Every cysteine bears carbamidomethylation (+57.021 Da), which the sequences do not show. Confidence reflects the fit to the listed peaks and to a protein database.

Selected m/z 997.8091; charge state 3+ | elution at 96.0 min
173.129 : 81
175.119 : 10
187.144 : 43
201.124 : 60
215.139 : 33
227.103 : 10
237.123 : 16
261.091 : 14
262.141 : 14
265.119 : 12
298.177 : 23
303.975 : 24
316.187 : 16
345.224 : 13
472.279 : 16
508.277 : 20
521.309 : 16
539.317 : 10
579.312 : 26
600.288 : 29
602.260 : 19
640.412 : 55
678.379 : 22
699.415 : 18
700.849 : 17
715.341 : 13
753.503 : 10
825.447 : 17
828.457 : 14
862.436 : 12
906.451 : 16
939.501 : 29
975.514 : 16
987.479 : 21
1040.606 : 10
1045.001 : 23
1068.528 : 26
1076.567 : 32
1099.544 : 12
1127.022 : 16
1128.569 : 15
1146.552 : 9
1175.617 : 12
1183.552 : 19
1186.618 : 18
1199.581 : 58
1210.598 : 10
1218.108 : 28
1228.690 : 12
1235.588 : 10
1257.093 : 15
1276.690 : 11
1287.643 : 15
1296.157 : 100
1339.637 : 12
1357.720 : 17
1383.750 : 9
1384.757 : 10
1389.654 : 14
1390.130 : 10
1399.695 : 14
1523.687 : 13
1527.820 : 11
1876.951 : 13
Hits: {"TLTYFNYDYSGDFQTVTFEGPEIRK": "99%"}
Mods: none | Formula: C138H195N31O44 | Precursor mass error: +2.7 ppm | Bond coverage: 11 of 24 | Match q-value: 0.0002 | Observed mass: 2990.405 Da | Order not fixed by the main ion series: T1-L2, N6-Y7, Y9-S10, G11-Q14, T15-V16, T17-F18, G20-K25
Fragment assignments:
y(6): 699.42
y(7): 828.46
y(9): 1076.57
y(11): 1276.69
y(15)^2: 862.44
y(17)^2: 987.48
y(18)^2: 1045.00
y(20)^2: 1183.55
y(21)^2: 1257.09
b(2): 215.14
b(3): 316.19
b(3)-18: 298.18
a(2): 187.14

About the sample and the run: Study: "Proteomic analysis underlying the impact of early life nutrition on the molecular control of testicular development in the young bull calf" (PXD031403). Sample from Bos taurus. Enzymatic digestion was performed using trypsin. The peptide ions were fragmented by HCD; the mass spectrometer was Q Exactive.